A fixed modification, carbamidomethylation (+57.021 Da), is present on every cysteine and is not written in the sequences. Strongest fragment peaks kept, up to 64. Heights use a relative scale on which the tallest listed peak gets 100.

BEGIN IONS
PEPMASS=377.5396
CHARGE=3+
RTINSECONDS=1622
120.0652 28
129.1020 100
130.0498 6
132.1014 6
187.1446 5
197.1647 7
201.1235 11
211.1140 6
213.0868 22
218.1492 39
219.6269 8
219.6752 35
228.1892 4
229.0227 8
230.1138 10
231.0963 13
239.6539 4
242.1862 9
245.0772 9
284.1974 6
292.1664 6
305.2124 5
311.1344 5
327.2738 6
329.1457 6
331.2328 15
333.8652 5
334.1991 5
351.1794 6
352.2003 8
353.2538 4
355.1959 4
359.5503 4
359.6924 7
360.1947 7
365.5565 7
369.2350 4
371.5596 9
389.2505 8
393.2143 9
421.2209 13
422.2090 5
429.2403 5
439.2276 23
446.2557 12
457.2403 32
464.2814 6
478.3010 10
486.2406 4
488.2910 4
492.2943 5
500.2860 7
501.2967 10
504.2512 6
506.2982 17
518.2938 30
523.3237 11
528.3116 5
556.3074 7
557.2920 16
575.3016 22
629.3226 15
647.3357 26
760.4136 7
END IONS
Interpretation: KGPSSVEDIKA 99%
PTMs: none | Monoisotopic mass: 1129.5979 Da | Precursor mass error: -0.8 ppm | Bonds covered: 5 of 10 | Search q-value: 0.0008 | Measured neutral mass: 1129.597 Da | Order not shown by the fragments: K1-S5, K10-A11
Peak identities: 201.1235 is y2-NH3; 218.1492 is y2; 329.1457 is internal-GPSS; 331.2328 is y3; 352.2003 is b4-H2O; 439.2276 is b5-H2O; 446.2557 is y4; 457.2403 is b5; 528.3116 is a6; 556.3074 is b6; 557.2920 is y5-H2O; 575.3016 is y5

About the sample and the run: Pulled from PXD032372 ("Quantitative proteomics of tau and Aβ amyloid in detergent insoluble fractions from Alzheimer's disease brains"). The specimen is from Homo sapiens. Experimental condition: material: frontal cortex; clinical group: Alzheimer's disease. The protein sample was treated with Lys-N for digestion. The peptide ions were fragmented by HCD; the mass spectrometer was Orbitrap Eclipse.